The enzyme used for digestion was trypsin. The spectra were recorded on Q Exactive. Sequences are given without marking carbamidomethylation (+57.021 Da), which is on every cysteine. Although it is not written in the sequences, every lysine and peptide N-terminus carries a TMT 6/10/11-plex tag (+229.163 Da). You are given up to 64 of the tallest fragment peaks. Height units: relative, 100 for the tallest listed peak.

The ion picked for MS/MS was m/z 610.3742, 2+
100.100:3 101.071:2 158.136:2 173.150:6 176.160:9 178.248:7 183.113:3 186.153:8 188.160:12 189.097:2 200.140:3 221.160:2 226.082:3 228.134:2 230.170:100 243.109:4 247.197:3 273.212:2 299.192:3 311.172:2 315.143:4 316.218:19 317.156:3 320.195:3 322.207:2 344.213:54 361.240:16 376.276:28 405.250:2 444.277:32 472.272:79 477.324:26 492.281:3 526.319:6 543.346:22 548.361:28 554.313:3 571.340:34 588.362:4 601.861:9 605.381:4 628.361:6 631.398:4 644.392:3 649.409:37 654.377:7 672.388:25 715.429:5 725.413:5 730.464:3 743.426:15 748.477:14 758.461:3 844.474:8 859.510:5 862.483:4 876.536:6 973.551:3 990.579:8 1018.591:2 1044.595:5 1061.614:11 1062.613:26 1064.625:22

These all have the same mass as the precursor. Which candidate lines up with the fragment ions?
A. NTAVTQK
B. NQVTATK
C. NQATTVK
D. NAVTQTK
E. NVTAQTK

Best fit: B
The counts of b and y ions that match are 5 for A, 12 for B, 6 for C, 7 for D and 7 for E.

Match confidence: almost certain
Ion assignments:
mz,ion
101.071,imm Q
200.140,internal QV-CO
228.134,internal QV
230.170,whole tag
316.218,a1
344.213,b1
376.276,y1
444.277,a2
472.272,b2
477.324,y2
543.346,a3
548.361,y3
554.313,b3-NH3
571.340,b3
601.861,precursor-NH3(2+)
631.398,y4-H2O
644.392,a4
649.409,y4
654.377,b4-H2O
672.388,b4
715.429,a5
725.413,b5-H2O
730.464,y5-H2O
743.426,b5
748.477,y5
844.474,b6
859.510,y6-NH3
876.536,y6